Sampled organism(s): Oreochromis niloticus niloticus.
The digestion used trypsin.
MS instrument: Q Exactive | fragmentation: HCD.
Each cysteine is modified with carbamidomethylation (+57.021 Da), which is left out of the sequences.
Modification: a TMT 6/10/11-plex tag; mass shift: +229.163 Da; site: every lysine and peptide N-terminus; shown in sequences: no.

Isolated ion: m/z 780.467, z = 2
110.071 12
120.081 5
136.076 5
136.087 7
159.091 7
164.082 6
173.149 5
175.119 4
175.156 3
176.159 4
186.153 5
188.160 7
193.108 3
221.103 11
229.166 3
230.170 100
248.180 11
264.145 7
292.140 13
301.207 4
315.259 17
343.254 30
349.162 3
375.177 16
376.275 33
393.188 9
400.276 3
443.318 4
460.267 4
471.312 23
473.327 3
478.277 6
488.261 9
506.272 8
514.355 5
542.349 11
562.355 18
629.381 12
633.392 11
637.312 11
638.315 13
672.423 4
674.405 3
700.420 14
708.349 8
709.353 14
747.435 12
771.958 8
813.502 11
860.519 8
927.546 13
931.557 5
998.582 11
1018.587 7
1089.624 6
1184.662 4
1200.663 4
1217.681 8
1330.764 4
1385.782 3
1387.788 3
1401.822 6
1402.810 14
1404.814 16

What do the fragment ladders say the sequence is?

The precursor at m/z 780.467 with charge 2+ has a neutral mass of 1558.919 Da.

Reading from the C-terminal end, the y series starts at water plus a proton (19.018):
y1 376.275: +357.257 = K(+229.16)
y2 562.355: +186.080 = W
y3 633.392: +71.037 = A
y4 747.435: +114.043 = N
y5 860.519: +113.084 = L/I
y6 931.557: +71.038 = A
y7 1018.587: +87.030 = S
y8 1089.624: +71.037 = A
y9 1217.681: +128.057 = Q
From: last y ion; to: whole peptide (MH+); difference: 342.25 = L/I with the terminal +229.16

Take a proton (1.007) as the start and read the b series from the N-terminus:
b1 343.254: +342.247 = L/I with the terminal +229.16
b2 471.312: +128.058 = Q
b3 542.349: +71.037 = A
b4 629.381: +87.032 = S
b5 700.420: +71.039 = A
b6 813.502: +113.082 = L/I
b7 927.546: +114.044 = N
b8 998.582: +71.036 = A
b9 1184.662: +186.080 = W
Going from the last b ion to the whole peptide (MH+ minus water): 357.25 = K(+229.16)

Calculated mass 1558.924 Da; matched peptide LQASALNAWK. The steps do not tell L from I, so the letters chosen there are not shown by the ladders.

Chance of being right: 99%
Peak annotations: [(230.170, "intact tag"), (376.275, "y1"), (343.254, "b1"), (471.312, "b2"), (562.355, "y2"), (315.259, "a1"), (700.420, "b5"), (927.546, "b7"), (629.381, "b4"), (747.435, "y4"), (542.349, "b3"), (998.582, "b8"), (813.502, "b6"), (633.392, "y3"), (771.958, "precursor-NH3(2+)"), (1217.681, "y9"), (860.519, "y5"), (159.091, "immonium W"), (1018.587, "y7"), (1089.624, "y8"), (931.557, "y6"), (514.355, "a3"), (443.318, "a2"), (672.423, "a5"), (1184.662, "b9"), (1200.663, "y9-NH3")]